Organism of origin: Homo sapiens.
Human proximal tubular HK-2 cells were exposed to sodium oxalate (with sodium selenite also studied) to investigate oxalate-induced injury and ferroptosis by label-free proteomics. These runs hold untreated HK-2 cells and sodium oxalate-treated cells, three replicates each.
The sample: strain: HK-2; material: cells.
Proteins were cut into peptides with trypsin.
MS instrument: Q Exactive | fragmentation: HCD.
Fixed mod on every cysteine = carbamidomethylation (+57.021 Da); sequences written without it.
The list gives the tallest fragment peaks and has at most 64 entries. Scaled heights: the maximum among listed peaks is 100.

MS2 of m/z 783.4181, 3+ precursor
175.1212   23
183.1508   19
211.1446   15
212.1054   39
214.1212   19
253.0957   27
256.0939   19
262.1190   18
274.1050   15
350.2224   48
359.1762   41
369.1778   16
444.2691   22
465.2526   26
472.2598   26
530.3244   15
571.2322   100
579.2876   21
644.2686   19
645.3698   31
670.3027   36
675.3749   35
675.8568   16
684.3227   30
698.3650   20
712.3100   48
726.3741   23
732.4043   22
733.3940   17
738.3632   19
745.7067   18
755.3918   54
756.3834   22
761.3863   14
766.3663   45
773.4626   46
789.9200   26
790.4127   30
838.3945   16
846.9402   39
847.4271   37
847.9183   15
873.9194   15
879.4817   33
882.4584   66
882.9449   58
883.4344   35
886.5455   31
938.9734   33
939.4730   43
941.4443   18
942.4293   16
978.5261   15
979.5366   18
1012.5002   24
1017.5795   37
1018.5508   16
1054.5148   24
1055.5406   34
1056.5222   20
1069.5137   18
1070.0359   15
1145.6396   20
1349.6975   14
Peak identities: 175.1212: y1+ +R | 530.3244: y4+ +ELL | 645.3698: y5+ +D | 773.4626: y6+ +K | 886.5455: y7+ +I | 1017.5795: y8+ +M | 1145.6396: y9+ +Q | 675.3749: y11++ +GF | 761.3863: y13++ +GD | 789.9200: y14++ +G | 846.9402: y15++ +N | 882.4584: y16++ +A | 938.9734: y17++ +L | 1012.5002: y18++ +F | 211.1446: b2+ +LP | 472.2598: b4+ +NF | 1056.5222: b11+ | 838.3945: y15-NH3++ | 873.9194: y16-NH3++ | 183.1508: a2+ | 359.1762: PNF internal | 939.4730: y17++ isotope
Possible peptides:
#1 LPNFLANGGDGFQMIKDELLR (high)
Modifications: none
Calculated monoisotopic mass: 2347.1995 Da
Share of listed intensity explained: 35%
Backbone bonds with an ion: 16 of 20
Source protein: 5'-nucleotidase (NT5E, P21589)
Species: Homo sapiens
Measured neutral mass: 2347.232 Da
Order not shown by the fragments: L1-P2, G9-D10, E18-L20